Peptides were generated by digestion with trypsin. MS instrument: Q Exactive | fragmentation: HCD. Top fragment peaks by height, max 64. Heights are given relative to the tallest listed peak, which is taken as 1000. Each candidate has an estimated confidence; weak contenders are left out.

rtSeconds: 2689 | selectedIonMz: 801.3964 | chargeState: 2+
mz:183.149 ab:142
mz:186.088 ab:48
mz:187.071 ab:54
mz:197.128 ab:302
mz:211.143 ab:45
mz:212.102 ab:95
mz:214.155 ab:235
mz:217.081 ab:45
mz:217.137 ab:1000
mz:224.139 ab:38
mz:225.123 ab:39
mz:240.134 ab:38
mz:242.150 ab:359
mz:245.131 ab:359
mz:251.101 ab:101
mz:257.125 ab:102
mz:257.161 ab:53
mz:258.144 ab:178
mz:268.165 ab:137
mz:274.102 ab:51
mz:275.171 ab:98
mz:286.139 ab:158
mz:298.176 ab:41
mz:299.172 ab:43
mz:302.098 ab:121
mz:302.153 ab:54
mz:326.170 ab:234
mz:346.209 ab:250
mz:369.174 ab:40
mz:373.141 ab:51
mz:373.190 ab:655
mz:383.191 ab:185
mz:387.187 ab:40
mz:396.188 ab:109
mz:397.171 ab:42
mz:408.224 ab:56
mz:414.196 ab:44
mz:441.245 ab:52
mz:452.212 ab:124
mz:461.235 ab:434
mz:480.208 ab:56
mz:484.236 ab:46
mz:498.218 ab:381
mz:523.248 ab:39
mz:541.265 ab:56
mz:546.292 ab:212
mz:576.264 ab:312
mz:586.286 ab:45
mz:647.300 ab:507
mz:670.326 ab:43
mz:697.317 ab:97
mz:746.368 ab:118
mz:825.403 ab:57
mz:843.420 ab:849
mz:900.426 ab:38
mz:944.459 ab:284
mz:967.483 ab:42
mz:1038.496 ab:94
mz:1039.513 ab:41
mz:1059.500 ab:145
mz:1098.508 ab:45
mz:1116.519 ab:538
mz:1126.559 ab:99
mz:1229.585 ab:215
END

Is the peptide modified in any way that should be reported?
No, there is none to report.

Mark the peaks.
ion	m/z
int. AD	187.071
int. PV	197.128
int. LQ-CO	214.155
int. DT	217.081
a2	217.137
int. LQ	242.150
b2	245.131
y2-H2O	257.161
y2-NH3	258.144
int. PVA	268.165
int. GDT	274.102
y2	275.171
int. LGD	286.139
int. TPV	298.176
int. QLG	299.172
int. ADD	302.098
y3	346.209
b3	373.190
int. PVAD	383.191
int. LGDT	387.187
int. QLGD	414.196
y4	461.235
int. PVADD	498.218
y5	576.264
y6	647.300
y13-H2O^2	670.326
y7	746.368
y8-H2O	825.403
y8	843.420
y9	944.459
y10	1059.500
y11-H2O	1098.508
y11	1116.519

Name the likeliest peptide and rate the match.
MLQLGDTPVADDAQK
Reliability: 0.99

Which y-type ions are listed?
y2, y3, y4, y5, y6, y7, y8, y9, y10 and y11.